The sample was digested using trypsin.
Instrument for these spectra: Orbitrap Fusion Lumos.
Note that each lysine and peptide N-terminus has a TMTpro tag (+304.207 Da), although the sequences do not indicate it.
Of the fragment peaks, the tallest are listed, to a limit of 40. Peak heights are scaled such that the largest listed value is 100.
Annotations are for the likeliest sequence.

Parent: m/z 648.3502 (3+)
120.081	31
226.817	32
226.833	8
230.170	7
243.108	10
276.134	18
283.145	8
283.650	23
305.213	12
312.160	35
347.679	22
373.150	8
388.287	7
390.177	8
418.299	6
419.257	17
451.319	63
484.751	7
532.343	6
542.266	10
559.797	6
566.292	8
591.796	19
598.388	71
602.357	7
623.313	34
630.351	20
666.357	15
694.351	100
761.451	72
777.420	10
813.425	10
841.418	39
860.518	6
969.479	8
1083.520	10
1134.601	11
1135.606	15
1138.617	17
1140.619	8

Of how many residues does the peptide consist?
It contains 11 residues.

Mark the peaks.
451.32 = y1 +K, 598.39 = y2 +F, 761.45 = y3 +Y, 860.52 = y4 +V, 419.26 = b1 +N, 566.29 = b2 +M[+15.9949], 623.31 = b3 +G, 694.35 = b4 +A, 841.42 = b5 +F, 969.48 = b6 +Q, 1083.52 = b7 +N, 630.35 = b4-CH4SO, 777.42 = b5-CH4SO, 666.36 = a4, 813.43 = a5, 243.11 = int. QN, 276.13 = int. FQ, 390.18 = int. FQN, 120.08 = imm F, 305.21 = cleaved tag

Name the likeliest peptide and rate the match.
NM[+15.9949]GAFQNVYFK - 99%

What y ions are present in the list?
y1, y2, y3 and y4.

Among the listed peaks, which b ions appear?
b1, b2, b3, b4, b5, b6 and b7.

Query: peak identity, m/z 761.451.
The annotation at m/z 761.451 is y3, which stands for the last 3 residues (YFK), charge 1+.

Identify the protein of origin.
oxoglutarate dehydrogenase (succinyl-transferring) (sucA, Q6MJP2), residues 844 to 854.